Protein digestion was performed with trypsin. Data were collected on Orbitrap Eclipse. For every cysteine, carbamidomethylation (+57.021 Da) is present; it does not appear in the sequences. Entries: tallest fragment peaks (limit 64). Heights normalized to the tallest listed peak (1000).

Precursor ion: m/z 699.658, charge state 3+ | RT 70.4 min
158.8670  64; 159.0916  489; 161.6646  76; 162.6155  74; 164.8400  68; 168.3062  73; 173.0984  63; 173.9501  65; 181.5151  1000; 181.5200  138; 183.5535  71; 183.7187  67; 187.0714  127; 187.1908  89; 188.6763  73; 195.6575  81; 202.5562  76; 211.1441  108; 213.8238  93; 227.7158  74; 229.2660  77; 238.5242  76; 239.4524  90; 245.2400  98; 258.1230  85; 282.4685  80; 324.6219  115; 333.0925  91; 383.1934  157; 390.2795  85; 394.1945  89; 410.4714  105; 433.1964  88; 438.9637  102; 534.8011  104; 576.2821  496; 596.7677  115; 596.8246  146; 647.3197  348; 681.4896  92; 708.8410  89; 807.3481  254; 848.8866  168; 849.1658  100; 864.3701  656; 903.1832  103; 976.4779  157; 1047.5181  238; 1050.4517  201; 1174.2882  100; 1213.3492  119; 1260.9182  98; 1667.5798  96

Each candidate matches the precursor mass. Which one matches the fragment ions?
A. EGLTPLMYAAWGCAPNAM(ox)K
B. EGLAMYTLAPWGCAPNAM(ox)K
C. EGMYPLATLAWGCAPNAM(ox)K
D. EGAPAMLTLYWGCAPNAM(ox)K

EGLTPLMYAAWGCAPNAM(ox)K, option A.

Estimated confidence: 0.99
Peaks accounted for: 576.28 y5, 647.32 y6, 807.35 y7, 864.37 y8, 1050.45 y9, 596.77 y11(2+), 848.89 y15(2+), 187.07 b2, 976.48 b9, 1047.52 b10, 383.19 b4-H2O, 211.14 int(PL), 258.12 int(AW), 159.09 immonium W